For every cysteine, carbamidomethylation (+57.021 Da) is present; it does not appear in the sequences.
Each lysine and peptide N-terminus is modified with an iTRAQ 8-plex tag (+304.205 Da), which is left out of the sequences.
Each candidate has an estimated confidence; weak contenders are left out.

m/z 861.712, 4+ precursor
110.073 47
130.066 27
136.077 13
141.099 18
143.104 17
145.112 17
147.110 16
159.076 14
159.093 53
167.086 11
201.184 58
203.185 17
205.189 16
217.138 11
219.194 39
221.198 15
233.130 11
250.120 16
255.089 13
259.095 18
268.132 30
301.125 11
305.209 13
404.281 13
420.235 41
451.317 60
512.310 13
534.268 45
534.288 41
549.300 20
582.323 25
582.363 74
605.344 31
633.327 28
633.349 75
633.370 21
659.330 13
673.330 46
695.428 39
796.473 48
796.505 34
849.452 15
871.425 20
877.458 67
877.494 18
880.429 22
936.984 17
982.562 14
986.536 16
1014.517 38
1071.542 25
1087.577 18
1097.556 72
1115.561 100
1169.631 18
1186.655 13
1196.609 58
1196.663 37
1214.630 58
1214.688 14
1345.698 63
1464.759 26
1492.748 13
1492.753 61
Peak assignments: 451.317: y1 +K, 582.363: y2 +M, 796.505: y4 +TL, 982.562: y5 +W, 420.235: b1 +D, 534.288: b2 +N, 633.349: b3 +V, 877.458: b5 +PF, 1014.517: b6 +H, 1115.561: b7 +T, 1214.630: b8 +V, 1345.698: b9 +M, 1492.753: b10 +F, 633.327: y8-NH3++, 1097.556: b7-H2O, 880.429: b13-H2O++, 936.984: b14-H2O++, 605.344: a3, 986.536: a6, 1087.577: a7, 1186.655: a8, 1464.759: a10, 159.076: internal-GT, 512.310: internal-PSTLL, 110.073: imm(H), 159.093: imm(W)
Candidate peptides:
#1 DNVPFHTVMFPSTLLGTGENWTLMK, confident
Calculated monoisotopic mass: 3442.7879 Da | Matched intensity: 56%

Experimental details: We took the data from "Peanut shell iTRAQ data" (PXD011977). This sample is of Arachis hypogaea origin. Experimental condition: run type: fraction series; material: shell; extract: high-pH reversed-phase peptide fraction; itraq channels: mixed treatment conditions. The proteins underwent trypsin digestion. Data acquired on TripleTOF 5600.